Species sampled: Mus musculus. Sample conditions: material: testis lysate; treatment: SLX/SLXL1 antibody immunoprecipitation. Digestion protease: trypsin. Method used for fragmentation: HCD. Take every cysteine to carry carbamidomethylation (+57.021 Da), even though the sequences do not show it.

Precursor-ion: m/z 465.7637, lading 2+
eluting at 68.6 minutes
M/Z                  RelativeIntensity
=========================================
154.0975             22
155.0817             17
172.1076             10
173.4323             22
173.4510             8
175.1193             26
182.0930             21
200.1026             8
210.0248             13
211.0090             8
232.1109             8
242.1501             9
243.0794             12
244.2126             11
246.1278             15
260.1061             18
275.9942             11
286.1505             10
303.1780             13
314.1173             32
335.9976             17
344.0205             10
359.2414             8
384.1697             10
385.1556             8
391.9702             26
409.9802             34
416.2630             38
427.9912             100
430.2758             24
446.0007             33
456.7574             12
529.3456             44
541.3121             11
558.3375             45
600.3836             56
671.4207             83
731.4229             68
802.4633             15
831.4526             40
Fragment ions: 175.1193: y1 +R, 303.1780: y2 +Q, 416.2630: y3 +L, 529.3456: y4 +L, 600.3836: y5 +A, 731.4229: y6 +M, 802.4633: y7 +A, 200.1026: b2 +QA, 286.1505: y2-NH3, 182.0930: b2-H2O, 314.1173: b3-NH3, 384.1697: b4-H2O, 385.1556: b4-NH3, 172.1076: a2, 456.7574: parent-H2O++
Top hit: QAMALLQR, probability 0.99
Elemental formula: C39H71N13O11S
Precursor error: +1.3 ppm
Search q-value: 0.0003
Protein match: Centrosomal protein of 131 kDa (Cep131, Q62036)
Position in protein: 562-569
Organism: Mus musculus
Precursor neutral mass: 929.513 Da
Order not shown by the fragments: none